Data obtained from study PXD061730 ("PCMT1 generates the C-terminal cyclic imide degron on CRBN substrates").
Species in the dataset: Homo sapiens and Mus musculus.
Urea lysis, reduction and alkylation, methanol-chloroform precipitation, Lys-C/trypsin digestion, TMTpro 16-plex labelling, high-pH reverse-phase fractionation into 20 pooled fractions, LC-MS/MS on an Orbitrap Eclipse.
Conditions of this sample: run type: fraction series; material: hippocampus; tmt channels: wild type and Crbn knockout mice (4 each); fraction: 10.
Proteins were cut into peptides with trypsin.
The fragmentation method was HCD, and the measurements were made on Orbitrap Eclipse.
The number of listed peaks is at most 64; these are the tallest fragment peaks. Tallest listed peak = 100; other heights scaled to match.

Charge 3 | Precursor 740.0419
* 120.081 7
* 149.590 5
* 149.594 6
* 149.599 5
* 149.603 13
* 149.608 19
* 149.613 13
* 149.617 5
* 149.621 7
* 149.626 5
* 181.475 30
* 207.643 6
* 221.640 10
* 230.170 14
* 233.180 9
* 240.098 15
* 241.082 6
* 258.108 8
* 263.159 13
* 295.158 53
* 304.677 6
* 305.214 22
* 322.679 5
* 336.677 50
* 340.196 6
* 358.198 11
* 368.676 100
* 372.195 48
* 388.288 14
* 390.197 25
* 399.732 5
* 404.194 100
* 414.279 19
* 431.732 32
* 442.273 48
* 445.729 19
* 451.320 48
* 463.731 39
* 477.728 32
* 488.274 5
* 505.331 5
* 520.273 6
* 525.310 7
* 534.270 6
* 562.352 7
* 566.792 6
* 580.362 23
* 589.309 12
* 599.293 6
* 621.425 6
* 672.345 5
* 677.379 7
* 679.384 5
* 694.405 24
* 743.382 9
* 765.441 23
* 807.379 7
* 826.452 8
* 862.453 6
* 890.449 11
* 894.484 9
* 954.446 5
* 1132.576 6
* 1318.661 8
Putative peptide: (tmtpro)-HM(ox)M(ox)AFIEQEANEK(tmtpro) 99%
Modifications: a TMTpro tag on the N-terminus, oxidation on M2, oxidation on M3 and a TMTpro tag on K13
Chemical formula: C83[13C]14H154N20[15N]4O30S2
Precursor mass error: -0.7 ppm
Share of listed intensity explained: 57%
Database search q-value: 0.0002
Observed mass: 2217.104 Da
Residues whose order the peaks leave open: E7-Q8
Fragment matches:
ion	m/z
b4++	404.194
b3++	368.676
b2++	295.158
y1	451.320
b1	442.273
b5++	477.728
y3	694.405
y4	765.441
y2	580.362
intact tag	305.214
a1	414.279
int(EQ-H2O)	240.098
b2	589.309
b5-CH4SO	890.449
b1++	221.640
b4-CH4SO	743.382
y5	894.484
int(EQ)	258.108
b2-CH4SO	525.310
y3-NH3	677.379
immonium F	120.081
b4	807.379
y2-H2O	562.352
b7-CH4SO	1132.576
b6++	534.270
b5	954.446
b3-CH4SO	672.345